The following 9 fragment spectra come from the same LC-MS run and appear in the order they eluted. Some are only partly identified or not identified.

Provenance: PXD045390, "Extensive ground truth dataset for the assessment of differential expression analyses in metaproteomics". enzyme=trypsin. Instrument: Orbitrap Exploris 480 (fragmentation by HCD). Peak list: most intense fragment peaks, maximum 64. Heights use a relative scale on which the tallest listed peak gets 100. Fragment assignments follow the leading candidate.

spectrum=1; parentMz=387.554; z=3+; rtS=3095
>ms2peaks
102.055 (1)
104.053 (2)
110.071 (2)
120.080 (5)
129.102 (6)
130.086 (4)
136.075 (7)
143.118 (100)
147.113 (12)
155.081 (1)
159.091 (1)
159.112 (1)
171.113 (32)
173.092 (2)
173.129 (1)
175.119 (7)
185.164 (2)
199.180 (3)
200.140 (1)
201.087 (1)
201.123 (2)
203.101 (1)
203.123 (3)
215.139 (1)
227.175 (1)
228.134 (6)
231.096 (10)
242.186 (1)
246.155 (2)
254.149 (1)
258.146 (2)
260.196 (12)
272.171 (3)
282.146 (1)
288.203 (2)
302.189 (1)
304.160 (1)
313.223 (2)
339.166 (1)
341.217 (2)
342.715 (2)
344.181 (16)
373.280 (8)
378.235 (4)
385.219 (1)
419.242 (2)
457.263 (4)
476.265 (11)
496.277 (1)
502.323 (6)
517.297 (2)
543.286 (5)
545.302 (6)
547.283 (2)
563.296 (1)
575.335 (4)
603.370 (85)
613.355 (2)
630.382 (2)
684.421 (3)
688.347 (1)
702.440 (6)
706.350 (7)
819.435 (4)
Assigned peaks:
y1 147.113
y3 385.219
y5 543.286
y6 706.350
y7 819.435
b2 171.113
b3 228.134
b4 341.217
y1-H2O 129.102
y1-NH3 130.086
a2 143.118
a3 200.140
a4 313.223
internal-IL-CO 199.180
internal-IL 227.175
imm H 110.071
imm Y 136.075
Leading candidate: LGGILYSAHTK selected as M+1 (secure)
PTMs: none
Explained intensity: 45%

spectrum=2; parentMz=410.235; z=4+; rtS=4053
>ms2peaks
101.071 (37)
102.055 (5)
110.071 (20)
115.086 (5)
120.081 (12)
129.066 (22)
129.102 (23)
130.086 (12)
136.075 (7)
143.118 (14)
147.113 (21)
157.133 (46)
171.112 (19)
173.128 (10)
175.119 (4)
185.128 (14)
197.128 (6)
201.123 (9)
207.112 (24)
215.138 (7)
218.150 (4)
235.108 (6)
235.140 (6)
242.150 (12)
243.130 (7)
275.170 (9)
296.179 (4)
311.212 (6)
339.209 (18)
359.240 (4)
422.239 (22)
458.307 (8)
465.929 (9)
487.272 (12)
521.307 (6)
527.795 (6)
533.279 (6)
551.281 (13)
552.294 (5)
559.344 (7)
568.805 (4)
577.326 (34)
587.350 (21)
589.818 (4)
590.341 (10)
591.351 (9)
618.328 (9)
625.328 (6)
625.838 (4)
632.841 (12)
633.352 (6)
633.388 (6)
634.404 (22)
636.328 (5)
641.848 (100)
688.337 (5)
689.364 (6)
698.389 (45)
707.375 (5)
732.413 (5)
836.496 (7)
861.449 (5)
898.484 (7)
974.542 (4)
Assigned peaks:
y1 147.113
y2 218.150
y3 275.170
y4 422.239
y5 551.281
y6 688.337
y8 898.484
y9(2+) 527.795
y10(2+) 577.326
y11(2+) 641.848
y12(2+) 698.389
y12(3+) 465.929
b2 171.112
b3 242.150
b8 836.496
y1-H2O 129.102
y1-NH3 130.086
y2-NH3 201.123
y11-H2O(2+) 632.841
a2 143.118
internal-GA-CO 101.071
internal-GA 129.066
internal-AI-CO 157.133
internal-AI 185.128
imm E 102.055
imm H 110.071
imm F 120.081
Leading candidate: LGAIEVRPIHEFGAK selected as M+1 (secure)
PTMs: none
Explained intensity: 65%

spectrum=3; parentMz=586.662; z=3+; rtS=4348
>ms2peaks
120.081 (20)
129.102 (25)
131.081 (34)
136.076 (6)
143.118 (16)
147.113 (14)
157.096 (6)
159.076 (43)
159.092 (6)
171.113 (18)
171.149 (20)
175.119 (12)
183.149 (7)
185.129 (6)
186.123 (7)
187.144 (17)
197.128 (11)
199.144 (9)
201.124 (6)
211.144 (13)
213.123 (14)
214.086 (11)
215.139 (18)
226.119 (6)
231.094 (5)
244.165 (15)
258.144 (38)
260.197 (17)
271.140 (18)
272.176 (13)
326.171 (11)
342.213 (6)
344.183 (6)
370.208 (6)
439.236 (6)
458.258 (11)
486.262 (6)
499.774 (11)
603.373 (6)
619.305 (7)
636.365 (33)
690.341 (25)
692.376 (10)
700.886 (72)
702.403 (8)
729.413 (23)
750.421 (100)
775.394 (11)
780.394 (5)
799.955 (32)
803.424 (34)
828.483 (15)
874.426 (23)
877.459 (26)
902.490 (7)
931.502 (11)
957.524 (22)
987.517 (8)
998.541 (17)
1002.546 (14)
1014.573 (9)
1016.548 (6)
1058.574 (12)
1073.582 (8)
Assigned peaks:
y1 175.119
y9 1014.573
y11(2+) 636.365
y12(2+) 700.886
y13(2+) 750.421
y14(2+) 799.955
b2 159.076
b3 258.144
y12-NH3(2+) 692.376
a2 131.081
Leading candidate: SAVVETRPAMQSIVIR selected as M+1 (probable)
PTMs: none
Explained intensity: 36%
Protein's organism: Rhizobium johnstonii

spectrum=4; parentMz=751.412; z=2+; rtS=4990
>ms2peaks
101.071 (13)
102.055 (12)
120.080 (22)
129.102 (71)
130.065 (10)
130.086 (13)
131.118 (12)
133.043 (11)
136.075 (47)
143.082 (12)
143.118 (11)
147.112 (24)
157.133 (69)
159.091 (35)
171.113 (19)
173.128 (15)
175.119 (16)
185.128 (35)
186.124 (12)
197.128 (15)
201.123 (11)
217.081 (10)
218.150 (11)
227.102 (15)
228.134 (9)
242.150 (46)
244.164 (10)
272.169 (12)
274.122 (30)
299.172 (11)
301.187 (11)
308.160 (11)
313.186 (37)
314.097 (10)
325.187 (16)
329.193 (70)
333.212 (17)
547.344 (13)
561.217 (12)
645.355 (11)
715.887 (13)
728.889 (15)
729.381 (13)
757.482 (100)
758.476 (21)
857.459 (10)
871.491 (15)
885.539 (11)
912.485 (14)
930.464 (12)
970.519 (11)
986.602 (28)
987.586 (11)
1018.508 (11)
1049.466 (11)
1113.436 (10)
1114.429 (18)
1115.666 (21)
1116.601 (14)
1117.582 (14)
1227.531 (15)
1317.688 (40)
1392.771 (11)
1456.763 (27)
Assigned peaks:
y1 147.112
y3 333.212
y5 547.344
y7 757.482
y8 885.539
y12 1317.688
y13(2+) 715.887
b2 185.128
y1-H2O 129.102
y1-NH3 130.086
a2 157.133
imm Q 101.071
imm E 102.055
Leading candidate: ALN[Deamidated]SETQPITISVK (favoured) / ALNSETQ[Deamidated]PITISVK (outside chance)
The site of the modification is ambiguous.

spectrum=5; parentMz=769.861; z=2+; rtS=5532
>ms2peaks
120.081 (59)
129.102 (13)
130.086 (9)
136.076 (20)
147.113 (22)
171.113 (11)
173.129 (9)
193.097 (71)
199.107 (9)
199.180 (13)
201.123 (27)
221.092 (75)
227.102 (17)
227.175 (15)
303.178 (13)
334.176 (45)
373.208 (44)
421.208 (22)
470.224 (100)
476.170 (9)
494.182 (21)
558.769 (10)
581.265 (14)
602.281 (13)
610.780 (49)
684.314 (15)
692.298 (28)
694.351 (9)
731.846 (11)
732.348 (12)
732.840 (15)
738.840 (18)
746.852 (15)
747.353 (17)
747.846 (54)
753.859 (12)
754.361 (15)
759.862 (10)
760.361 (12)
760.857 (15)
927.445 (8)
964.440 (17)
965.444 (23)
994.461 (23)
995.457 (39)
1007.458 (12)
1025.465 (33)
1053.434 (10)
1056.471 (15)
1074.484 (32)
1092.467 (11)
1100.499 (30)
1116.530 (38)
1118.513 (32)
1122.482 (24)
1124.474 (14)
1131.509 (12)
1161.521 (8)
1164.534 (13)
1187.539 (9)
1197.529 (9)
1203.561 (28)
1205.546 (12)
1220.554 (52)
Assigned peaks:
y3 303.178
y5 581.265
y6 694.351
y9 994.461
y11 1220.554
y11(2+) 610.780
y12(2+) 684.314
b2 171.113
y13-H2O(2+) 731.846
y13-NH3(2+) 732.348
prec-H2O(2+) 760.361
prec-NH3(2+) 760.857
imm F 120.081
imm Y 136.076
y9 iso1 995.457
Leading candidate: GLFPEGNEIYDGAR selected as M+1 (favoured)

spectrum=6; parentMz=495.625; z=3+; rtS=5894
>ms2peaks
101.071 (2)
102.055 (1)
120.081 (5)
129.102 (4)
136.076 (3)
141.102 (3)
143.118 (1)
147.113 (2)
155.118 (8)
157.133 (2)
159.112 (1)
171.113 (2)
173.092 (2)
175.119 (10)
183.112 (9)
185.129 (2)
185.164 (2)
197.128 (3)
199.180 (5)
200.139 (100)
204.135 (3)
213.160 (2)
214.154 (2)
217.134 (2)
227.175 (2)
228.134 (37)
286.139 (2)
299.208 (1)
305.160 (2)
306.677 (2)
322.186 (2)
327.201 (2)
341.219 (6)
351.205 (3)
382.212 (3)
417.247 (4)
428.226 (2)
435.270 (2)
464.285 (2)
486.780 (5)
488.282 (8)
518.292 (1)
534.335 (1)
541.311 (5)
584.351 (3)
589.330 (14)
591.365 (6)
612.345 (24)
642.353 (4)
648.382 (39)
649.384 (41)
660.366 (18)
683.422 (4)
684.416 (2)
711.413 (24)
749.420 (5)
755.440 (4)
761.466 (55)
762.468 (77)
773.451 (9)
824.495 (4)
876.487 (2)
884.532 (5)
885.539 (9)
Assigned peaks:
y1 175.119
y3 417.247
y4 488.282
y5 589.330
y6 660.366
y7 773.451
b4 428.226
b5 541.311
b6 612.345
b6(2+) 306.677
b7 711.413
b8 824.495
y6-H2O 642.353
y7-H2O 755.440
a6 584.351
a7 683.422
imm E 102.055
Leading candidate: RAEALAVLATALER selected as M+1 (secure)
PTMs: none
Explained intensity: 23%

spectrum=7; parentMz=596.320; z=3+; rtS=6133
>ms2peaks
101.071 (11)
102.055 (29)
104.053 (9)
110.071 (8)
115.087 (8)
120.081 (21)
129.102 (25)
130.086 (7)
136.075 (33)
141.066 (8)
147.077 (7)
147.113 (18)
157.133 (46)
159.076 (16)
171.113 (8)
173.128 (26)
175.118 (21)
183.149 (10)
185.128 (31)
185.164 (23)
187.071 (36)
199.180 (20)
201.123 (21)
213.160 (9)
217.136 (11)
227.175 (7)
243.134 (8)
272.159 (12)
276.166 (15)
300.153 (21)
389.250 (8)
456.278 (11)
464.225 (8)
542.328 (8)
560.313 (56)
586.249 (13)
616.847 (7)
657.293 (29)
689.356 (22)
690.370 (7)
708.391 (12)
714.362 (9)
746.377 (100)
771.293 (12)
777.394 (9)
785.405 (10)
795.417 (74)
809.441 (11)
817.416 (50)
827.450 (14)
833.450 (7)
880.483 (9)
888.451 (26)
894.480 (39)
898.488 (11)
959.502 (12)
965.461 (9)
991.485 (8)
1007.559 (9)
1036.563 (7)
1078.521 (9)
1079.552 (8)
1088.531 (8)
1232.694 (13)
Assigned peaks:
y1 175.118
y2 276.166
y3 389.250
y5 560.313
y6 689.356
y7 746.377
y8 817.416
y9 888.451
y11 1088.531
b2 185.128
b5 456.278
b8 827.450
b9 898.488
b8-H2O 809.441
b9-H2O 880.483
a2 157.133
internal-LTG 272.159
imm E 102.055
Leading candidate: ALTGILEEAAAGEGNITR selected as M+1 (secure)
PTMs: none
Explained intensity: 41%

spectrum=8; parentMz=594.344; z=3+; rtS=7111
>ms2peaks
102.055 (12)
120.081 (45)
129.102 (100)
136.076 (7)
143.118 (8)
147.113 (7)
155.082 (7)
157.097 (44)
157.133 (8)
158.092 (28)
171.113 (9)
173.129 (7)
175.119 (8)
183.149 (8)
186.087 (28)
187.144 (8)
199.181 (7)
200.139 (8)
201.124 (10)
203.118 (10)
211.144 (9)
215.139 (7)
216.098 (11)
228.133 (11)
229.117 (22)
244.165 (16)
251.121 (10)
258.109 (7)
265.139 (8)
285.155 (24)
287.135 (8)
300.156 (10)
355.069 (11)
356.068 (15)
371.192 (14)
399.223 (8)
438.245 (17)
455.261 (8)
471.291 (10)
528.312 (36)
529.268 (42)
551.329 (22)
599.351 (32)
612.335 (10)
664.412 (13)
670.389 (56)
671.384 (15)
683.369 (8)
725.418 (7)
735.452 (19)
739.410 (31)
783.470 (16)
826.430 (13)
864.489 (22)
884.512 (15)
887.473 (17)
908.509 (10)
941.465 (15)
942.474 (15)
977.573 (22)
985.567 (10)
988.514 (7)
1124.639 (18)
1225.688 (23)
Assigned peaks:
y1 147.113
y5 471.291
y6 528.312
y7 599.351
y8 670.389
y9 783.470
y10 884.512
y11 985.567
b2 186.087
b3 285.155
b5 455.261
b7 683.369
y1-H2O 129.102
a2 158.092
internal-AVG 228.133
internal-GLID 399.223
Leading candidate: NAVGLIDLTTIAAGPGAVK (secure)
PTMs: none
Explained intensity: 37%

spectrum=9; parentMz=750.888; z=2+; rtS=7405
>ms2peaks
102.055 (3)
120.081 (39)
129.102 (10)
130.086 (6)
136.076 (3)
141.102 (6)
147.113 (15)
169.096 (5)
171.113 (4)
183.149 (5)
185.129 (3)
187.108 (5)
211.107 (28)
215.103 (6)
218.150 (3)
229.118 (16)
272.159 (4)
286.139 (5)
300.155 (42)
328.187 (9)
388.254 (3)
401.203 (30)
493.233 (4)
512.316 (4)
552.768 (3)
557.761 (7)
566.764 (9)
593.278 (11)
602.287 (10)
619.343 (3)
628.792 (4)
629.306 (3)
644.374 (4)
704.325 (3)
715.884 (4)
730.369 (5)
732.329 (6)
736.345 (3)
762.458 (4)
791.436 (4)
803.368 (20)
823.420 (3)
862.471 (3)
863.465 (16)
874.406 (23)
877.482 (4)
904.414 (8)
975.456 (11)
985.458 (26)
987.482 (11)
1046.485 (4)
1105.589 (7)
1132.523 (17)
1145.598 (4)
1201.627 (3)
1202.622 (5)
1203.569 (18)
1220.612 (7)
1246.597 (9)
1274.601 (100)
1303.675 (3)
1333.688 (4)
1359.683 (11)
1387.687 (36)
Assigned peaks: no ion series assigned
Leading candidate: unidentified